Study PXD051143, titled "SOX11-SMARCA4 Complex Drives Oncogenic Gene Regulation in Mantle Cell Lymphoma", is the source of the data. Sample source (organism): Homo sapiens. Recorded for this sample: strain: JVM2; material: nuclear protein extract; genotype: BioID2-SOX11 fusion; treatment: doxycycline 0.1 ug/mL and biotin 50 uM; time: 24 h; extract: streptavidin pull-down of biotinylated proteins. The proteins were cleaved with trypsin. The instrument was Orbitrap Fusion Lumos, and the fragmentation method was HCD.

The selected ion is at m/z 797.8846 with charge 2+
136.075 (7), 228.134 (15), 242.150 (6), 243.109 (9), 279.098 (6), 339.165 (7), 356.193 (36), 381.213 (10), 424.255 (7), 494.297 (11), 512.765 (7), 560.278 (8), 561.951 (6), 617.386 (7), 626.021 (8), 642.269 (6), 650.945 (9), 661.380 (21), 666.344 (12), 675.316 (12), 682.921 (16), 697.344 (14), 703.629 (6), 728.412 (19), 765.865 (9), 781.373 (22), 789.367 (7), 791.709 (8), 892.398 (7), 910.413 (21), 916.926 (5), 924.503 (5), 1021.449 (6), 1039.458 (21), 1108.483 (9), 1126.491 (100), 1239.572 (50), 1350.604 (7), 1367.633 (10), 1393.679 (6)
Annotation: y3+ = 381.213, y4+ = 494.297, y6+ = 666.344, y7+ = 781.373, y8+ = 910.413, y9+ = 1039.458, y10+ = 1126.491, y11+ = 1239.572, y12+ = 1367.633, b2+ = 228.134, b3+ = 356.193, y8-H2O+ = 892.398, y9-H2O+ = 1021.449, y10-H2O+ = 1108.483, y12-NH3+ = 1350.604, y12-H2O++ = 675.316, b3-NH3+ = 339.165, precursor-NH3++ = 789.367, internal QL = 242.150, internal NQ = 243.109
Proposed sequence: INQLSEEN(+0.98)GDLSFK 0.99
Mods: deamidation on N8
Theoretical neutral mass: 1593.7522 Da
Precursor mass error: +1.5 ppm
Matched intensity: 68%
Cleavages seen: 9 of 13
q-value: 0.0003
Protein match: Nuclear mitotic apparatus protein 1 (NUMA1, Q14980)
Residues: 313-326
Observed mass: 1593.755 Da